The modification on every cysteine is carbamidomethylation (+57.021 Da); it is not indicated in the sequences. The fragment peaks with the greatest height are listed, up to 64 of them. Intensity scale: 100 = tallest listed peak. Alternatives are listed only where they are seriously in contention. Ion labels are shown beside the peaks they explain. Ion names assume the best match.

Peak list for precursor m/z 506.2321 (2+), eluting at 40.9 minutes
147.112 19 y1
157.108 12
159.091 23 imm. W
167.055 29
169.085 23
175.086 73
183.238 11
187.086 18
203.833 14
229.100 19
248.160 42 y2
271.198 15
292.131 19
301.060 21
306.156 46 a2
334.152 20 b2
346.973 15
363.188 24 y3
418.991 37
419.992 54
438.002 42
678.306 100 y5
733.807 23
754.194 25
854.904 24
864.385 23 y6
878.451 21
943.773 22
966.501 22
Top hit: FWWEDTK
Chance of being right: 0.98
Alternative assignments: none close
Molecular formula: C50H62N10O13 | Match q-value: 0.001 | Precursor neutral mass: 1010.450 Da | Residues the ladder does not order: W3-E4

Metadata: Taxonomy: Arabidopsis thaliana. Proteins were proteolysed with trypsin.